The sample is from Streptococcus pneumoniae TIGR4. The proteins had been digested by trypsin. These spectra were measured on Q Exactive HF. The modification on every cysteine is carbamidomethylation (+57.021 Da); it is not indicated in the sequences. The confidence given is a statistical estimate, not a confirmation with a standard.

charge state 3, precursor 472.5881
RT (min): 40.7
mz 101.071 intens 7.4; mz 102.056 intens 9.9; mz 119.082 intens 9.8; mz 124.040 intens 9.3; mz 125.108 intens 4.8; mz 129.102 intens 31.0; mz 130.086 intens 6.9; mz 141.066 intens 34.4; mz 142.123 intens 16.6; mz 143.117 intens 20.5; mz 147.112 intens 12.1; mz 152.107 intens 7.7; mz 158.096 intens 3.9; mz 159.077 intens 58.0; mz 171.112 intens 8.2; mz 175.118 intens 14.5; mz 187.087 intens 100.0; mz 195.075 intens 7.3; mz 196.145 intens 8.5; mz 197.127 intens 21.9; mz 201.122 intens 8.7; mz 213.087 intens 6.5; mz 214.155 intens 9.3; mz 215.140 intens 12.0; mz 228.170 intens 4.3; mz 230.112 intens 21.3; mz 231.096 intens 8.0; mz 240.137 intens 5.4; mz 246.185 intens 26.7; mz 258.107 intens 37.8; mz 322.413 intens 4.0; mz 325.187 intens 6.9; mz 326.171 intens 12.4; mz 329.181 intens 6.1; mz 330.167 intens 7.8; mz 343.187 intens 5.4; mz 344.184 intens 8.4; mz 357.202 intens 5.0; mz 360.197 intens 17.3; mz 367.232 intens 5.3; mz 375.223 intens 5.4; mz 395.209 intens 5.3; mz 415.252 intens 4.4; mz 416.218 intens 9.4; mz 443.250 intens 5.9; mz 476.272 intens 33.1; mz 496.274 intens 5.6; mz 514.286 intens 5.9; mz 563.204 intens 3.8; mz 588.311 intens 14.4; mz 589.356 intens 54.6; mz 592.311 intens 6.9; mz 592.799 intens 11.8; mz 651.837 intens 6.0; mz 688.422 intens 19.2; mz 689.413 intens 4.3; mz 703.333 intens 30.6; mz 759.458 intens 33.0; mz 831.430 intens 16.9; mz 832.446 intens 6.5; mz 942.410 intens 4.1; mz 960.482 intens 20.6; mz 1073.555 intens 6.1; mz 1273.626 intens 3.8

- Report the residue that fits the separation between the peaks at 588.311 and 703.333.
  The difference is 115.022, which corresponds to aspartate (D), residue mass 115.027.

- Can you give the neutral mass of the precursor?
  The value is 1414.742 Da, the product of (m/z − 1.00728) and 3.

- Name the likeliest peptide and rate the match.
  LTQIEKDDINAR (almost certain)

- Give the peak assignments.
  Imm-Q (101.071), Imm-E (102.056), y1+ (175.118), b2-H2O+ (197.127), b2+ (215.140), b3-H2O+ (325.187), b3-NH3+ (326.171), y3+ (360.197), y7++ (416.218), y5+ (588.311), y10-H2O++ (592.311), y10-NH3++ (592.799), y11++ (651.837), y6+ (703.333), y7+ (831.430), y8+ (960.482), y9+ (1073.555)
Probable co-eluting peptide: GEAVITEVK [z=2] - y1+ (147.112), b3+ (258.107), y3+ (375.223), y4+ (476.272), y5+ (589.356), y6+ (688.422), y7+ (759.458)